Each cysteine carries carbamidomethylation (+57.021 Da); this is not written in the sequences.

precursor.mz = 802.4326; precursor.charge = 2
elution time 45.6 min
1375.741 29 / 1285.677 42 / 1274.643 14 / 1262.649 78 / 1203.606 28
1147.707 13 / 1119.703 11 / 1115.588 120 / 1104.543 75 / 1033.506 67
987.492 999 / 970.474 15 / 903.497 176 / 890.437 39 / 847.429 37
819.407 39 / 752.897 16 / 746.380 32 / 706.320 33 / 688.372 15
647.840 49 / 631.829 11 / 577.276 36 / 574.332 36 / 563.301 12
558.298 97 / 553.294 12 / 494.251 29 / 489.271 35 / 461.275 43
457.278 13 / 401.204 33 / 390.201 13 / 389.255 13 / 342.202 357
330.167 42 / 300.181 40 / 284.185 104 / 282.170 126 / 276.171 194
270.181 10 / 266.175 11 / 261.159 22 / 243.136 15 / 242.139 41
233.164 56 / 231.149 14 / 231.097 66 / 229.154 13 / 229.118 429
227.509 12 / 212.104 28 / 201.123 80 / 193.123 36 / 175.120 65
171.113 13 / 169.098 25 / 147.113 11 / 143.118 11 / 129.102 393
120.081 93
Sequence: VELFKPALEAAMER (99%)
Formula: C72H118N18O21S | Monoisotopic mass: 1602.8440 Da | Precursor error: +4.2 ppm | Bond coverage: 10 of 13 | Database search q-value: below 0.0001
Matched peaks: {"120.081": "F immonium", "169.098": "internal PA", "175.120": "y1", "201.123": "a2", "229.118": "b2", "233.164": "internal LF-CO", "243.136": "internal EL", "261.159": "internal LF", "276.171": "internal FK", "342.202": "b3", "389.255": "internal LFK", "390.201": "internal ELF", "401.204": "y7-H2O++", "461.275": "a4", "489.271": "b4", "494.251": "y9++", "558.298": "y10++", "577.276": "y5", "631.829": "y11++", "688.372": "y12++", "706.320": "y6", "752.897": "y13++", "819.407": "y7", "890.437": "y8", "970.474": "y9-NH3", "987.492": "y9", "1115.588": "y10", "1262.649": "y11", "1375.741": "y12"}

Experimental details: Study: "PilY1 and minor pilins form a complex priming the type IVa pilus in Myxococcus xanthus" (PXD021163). This one is from Myxococcus xanthus DK 1622. Conditions of this sample: strain: DK1622 derivative. Proteins were proteolysed with trypsin. Data were collected on Q Exactive.